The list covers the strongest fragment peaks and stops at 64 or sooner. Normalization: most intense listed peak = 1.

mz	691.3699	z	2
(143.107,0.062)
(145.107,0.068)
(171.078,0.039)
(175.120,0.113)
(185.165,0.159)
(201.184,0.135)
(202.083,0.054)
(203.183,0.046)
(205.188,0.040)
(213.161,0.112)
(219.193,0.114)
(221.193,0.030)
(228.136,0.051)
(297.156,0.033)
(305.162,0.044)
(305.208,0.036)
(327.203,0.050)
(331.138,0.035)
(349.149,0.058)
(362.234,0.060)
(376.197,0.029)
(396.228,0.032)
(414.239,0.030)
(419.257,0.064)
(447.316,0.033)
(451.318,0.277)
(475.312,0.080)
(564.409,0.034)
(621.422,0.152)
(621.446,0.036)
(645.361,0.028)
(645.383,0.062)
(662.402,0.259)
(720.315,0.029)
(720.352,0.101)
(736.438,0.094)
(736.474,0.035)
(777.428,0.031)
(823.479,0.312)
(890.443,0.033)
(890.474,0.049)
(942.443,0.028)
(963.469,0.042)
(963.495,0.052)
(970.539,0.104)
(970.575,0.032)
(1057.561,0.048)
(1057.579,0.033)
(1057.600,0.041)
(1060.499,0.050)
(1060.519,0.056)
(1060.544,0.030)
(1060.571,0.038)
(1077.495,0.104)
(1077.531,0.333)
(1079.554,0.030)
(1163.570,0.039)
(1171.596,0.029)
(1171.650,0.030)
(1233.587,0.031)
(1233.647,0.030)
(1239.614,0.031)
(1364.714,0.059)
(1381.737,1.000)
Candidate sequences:
1) (itraq8)-NGEDLGVAFR (fairly confident, 90%)
Mods: an iTRAQ 8-plex tag on the N-terminus | Theoretical neutral mass: 1380.7304 Da | Precursor error: -3.7 ppm | Protein's organism: Felis catus
Interpreted peaks: 175.120 -> y1 +R | 662.402 -> y6 | 777.428 -> y7 +D | 963.495 -> y9 +GE | 419.257 -> b1 +(itraq8)-N | 720.352 -> b4 +GED | 1060.571 -> b8 | 305.162 -> y2-NH3 | 376.197 -> y3-NH3 | 645.383 -> y6-NH3 | 1381.737 -> parent

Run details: The sample was taken from Felis catus. Sample conditions: time: 7 days post-infection. Protease for the digest: trypsin. Acquired on TripleTOF 5600.